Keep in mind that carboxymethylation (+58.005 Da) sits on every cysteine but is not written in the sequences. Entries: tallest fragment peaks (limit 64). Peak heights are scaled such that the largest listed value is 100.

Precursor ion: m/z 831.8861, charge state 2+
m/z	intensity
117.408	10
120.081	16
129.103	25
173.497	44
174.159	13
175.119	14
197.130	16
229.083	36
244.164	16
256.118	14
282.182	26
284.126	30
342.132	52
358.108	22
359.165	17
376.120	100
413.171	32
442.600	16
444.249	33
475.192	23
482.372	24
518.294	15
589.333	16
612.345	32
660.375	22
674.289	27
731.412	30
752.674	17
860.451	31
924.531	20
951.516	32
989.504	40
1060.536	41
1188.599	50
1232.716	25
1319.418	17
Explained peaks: 175.12 y1 +R, 518.29 y4 +EIT, 589.33 y5 +A, 660.38 y6 +A, 731.41 y7 +A, 860.45 y8 +E, 989.50 y9 +E, 1060.54 y10 +A, 1188.60 y11 +Q, 229.08 b2 +[Formyl]-EA, 376.12 b3 +M[Oxidation], 475.19 b4 +V, 674.29 b6 +QA, 358.11 b3-H2O
Rank 1: [Formyl]-EAM[Oxidation]VQAEEAAAEITR
ID confidence: 0.90
Chemical formula: C67H111N19O28S; Calculated monoisotopic mass: 1661.7567 Da; Share of listed intensity explained: 47%; Bonds covered: 11 of 14; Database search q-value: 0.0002; From protein: Nucleolar protein 56 (NOP56, O00567); Organism: Homo sapiens; Order taken from the database: E1-A2, E12-T14

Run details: The sample comes from Homo sapiens. Conditions of this sample: material: immortalized podocytes, streptavidin pulldown; treatment: BioID bait Cdc42; genotype: wild type. Digest: trypsin. Which instrument? Orbitrap Fusion.